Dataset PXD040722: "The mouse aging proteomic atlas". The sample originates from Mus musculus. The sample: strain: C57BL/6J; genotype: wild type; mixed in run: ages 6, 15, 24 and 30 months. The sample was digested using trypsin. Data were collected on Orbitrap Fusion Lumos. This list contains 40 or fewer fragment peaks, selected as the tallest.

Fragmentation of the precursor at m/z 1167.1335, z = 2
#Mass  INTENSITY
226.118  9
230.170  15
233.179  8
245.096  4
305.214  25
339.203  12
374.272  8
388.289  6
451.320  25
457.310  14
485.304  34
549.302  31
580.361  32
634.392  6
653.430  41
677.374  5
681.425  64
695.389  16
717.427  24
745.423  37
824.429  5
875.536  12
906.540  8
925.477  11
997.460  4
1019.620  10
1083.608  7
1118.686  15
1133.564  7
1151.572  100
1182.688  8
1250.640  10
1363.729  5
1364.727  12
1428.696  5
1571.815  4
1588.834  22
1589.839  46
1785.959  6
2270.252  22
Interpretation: [TMTpro]-PM[Oxidation]PVPQLVPETEDEK[TMTpro]
Certainty: 0.70
Could also be: [TMTpro]-P[Oxidation]MPVPQLVPETEDEK[TMTpro] (0.25)
From protein: Cytosolic acyl coenzyme A thioester hydrolase (Acot7, Q91V12)
Protein positions: 342-356
Organism: Mus musculus
Measured neutral mass: 2332.252 Da
Peaks accounted for, assuming the first: 451.320 is y1, 580.361 is y2, 695.389 is y3, 824.429 is y4, 925.477 is y5, 1151.572 is y7, 1250.640 is y8, 1363.729 is y9, 1588.834 is y11, 549.302 is b2, 745.423 is b4, 1083.608 is b7, 1182.688 is b8, 677.374 is y3-H2O, 1133.564 is y7-H2O, 1571.815 is y11-NH3, 485.304 is b2-CH4SO, 681.425 is b4-CH4SO, 906.540 is b6-CH4SO, 1019.620 is b7-CH4SO, 1118.686 is b8-CH4SO, 374.272 is a1, 717.427 is a4, 226.118 is internal PQ, 245.096 is internal M[Oxidation]P, 339.203 is internal PQL, 634.392 is internal PVPQLV, 305.214 is tag ion